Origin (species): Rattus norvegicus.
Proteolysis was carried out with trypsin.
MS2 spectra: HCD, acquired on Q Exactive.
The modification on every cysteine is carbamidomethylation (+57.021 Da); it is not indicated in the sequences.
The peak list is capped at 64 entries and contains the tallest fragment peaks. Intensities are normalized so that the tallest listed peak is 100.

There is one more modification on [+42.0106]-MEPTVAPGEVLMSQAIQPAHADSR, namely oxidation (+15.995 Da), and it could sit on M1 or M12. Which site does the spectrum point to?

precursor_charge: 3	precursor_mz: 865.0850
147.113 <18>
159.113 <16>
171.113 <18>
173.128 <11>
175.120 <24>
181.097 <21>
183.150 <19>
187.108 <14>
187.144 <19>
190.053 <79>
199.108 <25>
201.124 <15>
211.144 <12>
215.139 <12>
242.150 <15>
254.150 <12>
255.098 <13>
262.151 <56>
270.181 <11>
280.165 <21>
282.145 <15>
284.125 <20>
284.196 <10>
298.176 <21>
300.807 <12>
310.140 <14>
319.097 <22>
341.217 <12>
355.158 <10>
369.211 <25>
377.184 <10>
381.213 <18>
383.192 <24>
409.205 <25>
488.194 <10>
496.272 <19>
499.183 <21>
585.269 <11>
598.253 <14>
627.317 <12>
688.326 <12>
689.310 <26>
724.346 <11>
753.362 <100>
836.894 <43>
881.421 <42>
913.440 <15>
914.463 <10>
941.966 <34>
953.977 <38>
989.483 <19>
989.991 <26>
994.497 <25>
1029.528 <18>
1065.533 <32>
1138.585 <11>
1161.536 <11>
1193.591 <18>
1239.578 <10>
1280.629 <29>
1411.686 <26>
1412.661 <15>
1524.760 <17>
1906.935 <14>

The evidence from b1 at 190.053, y18^2+ at 953.977 and y13 at 1411.686 fits M1 and not M12. Result: site M1, [+42.0106]-M[+15.9949]EPTVAPGEVLMSQAIQPAHADSR.

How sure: very strong
Interpreted peaks:
753.362,y7
190.053,b1
262.151,y2
881.421,y8
953.977,y18^2+
1065.533,y10
1280.629,y12
989.991,y19^2+ M+1
1411.686,y13
369.211,internal PTVA
199.108,internal PT
994.497,y9
175.120,y1
383.192,internal PGEV
319.097,b2
499.183,b4-H2O
181.097,internal PT-H2O
280.165,internal PTV-H2O
298.176,internal PTV
284.125,internal PGE
989.483,y19^2+
171.113,internal VA
1193.591,y11
1524.760,y14
242.150,internal IQ
201.124,internal TV
598.253,b5-H2O
1906.935,y18
255.098,b2-CH4SO
627.317,internal PGEVLM
585.269,y5
173.128,internal TV-CO
377.184,y3
355.158,internal APGE